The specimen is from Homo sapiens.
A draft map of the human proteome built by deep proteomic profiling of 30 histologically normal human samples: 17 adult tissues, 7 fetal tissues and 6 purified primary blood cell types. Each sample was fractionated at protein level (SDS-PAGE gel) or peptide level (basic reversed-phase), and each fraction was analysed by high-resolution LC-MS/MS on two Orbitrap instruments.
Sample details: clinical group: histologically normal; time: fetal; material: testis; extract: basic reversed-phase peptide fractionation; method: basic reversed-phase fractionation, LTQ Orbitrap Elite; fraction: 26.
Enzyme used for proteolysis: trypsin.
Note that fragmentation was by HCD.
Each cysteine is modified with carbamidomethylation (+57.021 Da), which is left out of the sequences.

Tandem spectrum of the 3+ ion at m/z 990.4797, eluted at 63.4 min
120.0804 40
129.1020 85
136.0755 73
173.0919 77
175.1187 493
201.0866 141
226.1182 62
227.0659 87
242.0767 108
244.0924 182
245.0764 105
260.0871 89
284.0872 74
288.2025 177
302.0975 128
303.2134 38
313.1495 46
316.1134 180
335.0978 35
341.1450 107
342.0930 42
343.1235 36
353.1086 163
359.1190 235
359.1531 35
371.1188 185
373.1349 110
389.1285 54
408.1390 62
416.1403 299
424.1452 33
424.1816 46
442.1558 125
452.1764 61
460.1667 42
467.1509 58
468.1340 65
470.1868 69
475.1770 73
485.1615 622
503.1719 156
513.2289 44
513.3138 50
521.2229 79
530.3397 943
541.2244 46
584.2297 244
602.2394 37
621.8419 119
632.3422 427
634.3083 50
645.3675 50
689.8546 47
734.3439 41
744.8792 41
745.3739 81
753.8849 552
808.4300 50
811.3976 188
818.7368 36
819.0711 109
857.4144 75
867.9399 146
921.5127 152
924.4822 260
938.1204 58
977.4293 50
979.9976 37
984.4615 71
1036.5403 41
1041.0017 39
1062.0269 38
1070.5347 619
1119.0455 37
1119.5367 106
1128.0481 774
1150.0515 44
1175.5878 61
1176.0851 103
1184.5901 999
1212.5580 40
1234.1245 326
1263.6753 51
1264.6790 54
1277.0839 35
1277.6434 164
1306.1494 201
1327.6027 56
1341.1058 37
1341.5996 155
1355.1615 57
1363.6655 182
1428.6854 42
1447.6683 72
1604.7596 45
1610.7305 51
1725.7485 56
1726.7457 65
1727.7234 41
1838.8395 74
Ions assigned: [(175.12, "y1"), (303.21, "y2"), (530.34, "y5"), (645.37, "y6"), (808.43, "y7"), (921.51, "y8"), (1036.54, "y9"), (1263.68, "y11"), (632.34, "y11(2+)"), (689.85, "y12(2+)"), (753.88, "y13(2+)"), (811.40, "y14(2+)"), (867.94, "y15(2+)"), (924.48, "y16(2+)"), (1070.53, "y18(2+)"), (1128.05, "y19(2+)"), (1184.59, "y20(2+)"), (1234.12, "y21(2+)"), (1277.64, "y22(2+)"), (1306.15, "y23(2+)"), (1363.67, "y24(2+)"), (244.09, "b2"), (359.12, "b3"), (416.14, "b4"), (503.17, "b5"), (602.24, "b6"), (513.31, "y5-NH3"), (744.88, "y13-H2O(2+)"), (745.37, "y13-NH3(2+)"), (1604.76, "y14-NH3"), (980.00, "y17-H2O(2+)"), (1062.03, "y18-NH3(2+)"), (1119.05, "y19-H2O(2+)"), (1119.54, "y19-NH3(2+)"), (1175.59, "y20-H2O(2+)"), (1176.09, "y20-NH3(2+)"), (1355.16, "y24-NH3(2+)"), (485.16, "b5-H2O"), (584.23, "b6-H2O"), (475.18, "a5"), (984.46, "parent-H2O(3+)"), (227.07, "int(ED-H2O)"), (242.08, "int(DGS-H2O)"), (245.08, "int(ED)"), (260.09, "int(DGS)"), (284.09, "int(EDG-H2O)"), (302.10, "int(EDG)"), (359.15, "int(DGSV)"), (389.13, "int(EDGS)"), (408.14, "int(DYE)"), (521.22, "int(IDYE)"), (136.08, "Y immonium"), (1264.68, "y11+i")]
ID: (+43.01)-AEDGSVIDYELIDQDARDLYDAGVKR [99%]
PTMs: carbamylation on the N-terminus; Formula: C126H197N35O48; Monoisotopic mass: 2968.4050 Da; Protein match: Annexin A2 (ANXA2, P07355); Taxon: Homo sapiens